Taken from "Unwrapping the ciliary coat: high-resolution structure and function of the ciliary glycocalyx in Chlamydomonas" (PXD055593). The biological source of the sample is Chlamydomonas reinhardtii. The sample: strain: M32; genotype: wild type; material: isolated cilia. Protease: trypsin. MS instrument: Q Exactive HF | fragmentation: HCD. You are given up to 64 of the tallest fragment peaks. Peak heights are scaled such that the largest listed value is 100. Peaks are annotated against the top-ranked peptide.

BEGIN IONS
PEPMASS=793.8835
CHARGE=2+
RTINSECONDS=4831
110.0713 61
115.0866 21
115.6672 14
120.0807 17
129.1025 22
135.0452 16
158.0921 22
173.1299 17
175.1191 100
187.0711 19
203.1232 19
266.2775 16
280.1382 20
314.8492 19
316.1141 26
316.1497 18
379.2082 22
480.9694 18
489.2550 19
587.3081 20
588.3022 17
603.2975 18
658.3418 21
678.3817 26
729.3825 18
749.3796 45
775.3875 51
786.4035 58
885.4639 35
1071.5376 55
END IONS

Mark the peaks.
y1: 175.1191
y3: 379.2082
y5: 587.3081
y6: 658.3418
y7: 729.3825
y8: 786.4035
y9: 885.4639
y11: 1071.5376
b3: 316.1497
y1-NH3: 158.0921
a2: 173.1299
int GE: 187.0711
int AAH: 280.1382
int DEA: 316.1141
H immonium: 110.0713
F immonium: 120.0807

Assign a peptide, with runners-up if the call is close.
LSDEAGEVGAAAHFGR
Confidence: confident
Other contenders: none

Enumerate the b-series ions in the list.
b3.

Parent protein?
Cilia- and flagella-associated protein 54 (CFAP54, A8J666), residues 1100 to 1115; number of other genes with the same peptide: 1.

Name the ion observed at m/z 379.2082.
The signal at m/z 379.2082 corresponds to y3, namely the last 3 residues (FGR), charge 1+.